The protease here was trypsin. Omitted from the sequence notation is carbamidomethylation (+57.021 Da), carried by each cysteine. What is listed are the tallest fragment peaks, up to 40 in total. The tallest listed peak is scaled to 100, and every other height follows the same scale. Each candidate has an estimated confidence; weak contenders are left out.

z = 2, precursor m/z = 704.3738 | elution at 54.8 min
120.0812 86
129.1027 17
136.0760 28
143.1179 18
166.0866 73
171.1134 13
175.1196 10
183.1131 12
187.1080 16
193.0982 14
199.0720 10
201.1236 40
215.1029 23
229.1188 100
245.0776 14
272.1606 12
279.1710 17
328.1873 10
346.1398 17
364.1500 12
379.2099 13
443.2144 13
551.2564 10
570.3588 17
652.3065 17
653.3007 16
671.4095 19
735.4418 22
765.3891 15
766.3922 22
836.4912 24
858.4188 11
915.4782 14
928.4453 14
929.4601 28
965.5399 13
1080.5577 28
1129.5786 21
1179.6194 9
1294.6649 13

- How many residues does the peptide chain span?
  Number of residues: 13.

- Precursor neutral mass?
  The value is 1406.733 Da, the product of (m/z − 1.00728) and 2.

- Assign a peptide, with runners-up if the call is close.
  {"IDVDETGKITGLF": "very high"}

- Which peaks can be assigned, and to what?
  166.0866 [y1], 279.1710 [y2], 735.4418 [y7], 836.4912 [y8], 965.5399 [y9], 1080.5577 [y10], 1179.6194 [y11], 1294.6649 [y12], 229.1188 [b2], 328.1873 [b3], 443.2144 [b4], 858.4188 [b8], 1129.5786 [b11], 201.1236 [a2], 143.1179 [int. GL-CO], 171.1134 [int. GL], 187.1080 [int. DV-CO], 215.1029 [int. DV], 245.0776 [int. DE], 272.1606 [int. ITG], 120.0812 [imm(F)]

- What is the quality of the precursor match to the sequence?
  The calculated value is m/z 704.3719, and the resulting error is +2.7 ppm.

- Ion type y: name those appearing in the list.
  y1, y2, y7, y8, y9, y10, y11 and y12.

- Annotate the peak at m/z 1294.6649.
  Assignment for m/z 1294.6649: y12, i.e. the last 12 residues (DVDETGKITGLF), charge 1+.